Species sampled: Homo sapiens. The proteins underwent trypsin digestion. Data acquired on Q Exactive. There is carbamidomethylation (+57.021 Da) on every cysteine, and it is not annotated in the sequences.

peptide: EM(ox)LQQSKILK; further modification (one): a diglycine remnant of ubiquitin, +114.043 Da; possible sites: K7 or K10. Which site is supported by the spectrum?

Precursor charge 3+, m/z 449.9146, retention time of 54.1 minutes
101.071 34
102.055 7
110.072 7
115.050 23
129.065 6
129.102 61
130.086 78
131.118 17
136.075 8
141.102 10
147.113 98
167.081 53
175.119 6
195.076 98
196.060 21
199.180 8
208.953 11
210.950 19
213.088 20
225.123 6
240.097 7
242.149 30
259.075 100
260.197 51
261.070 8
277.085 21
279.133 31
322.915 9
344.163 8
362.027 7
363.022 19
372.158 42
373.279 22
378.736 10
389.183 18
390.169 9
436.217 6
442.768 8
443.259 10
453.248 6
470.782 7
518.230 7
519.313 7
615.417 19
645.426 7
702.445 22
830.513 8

Take y1 at 147.113, y2 at 260.197 and y3 at 373.279: this evidence fits K7 and not K10. Localized to K7: EM(ox)LQQSK(gg)ILK.

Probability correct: 0.99
Assigned peaks: [(147.113, "y1"), (260.197, "y2"), (373.279, "y3"), (615.417, "y4"), (702.445, "y5"), (830.513, "y6"), (277.085, "b2"), (390.169, "b3"), (518.230, "b4"), (129.102, "y1-H2O"), (130.086, "y1-NH3"), (470.782, "y7-H2O++"), (213.088, "b2-CH4SO"), (259.075, "b2-H2O"), (372.158, "b3-H2O"), (102.055, "a1"), (242.149, "internal LQ"), (389.183, "internal M(ox)LQ"), (443.259, "internal SK(gg)I"), (101.071, "imm Q")]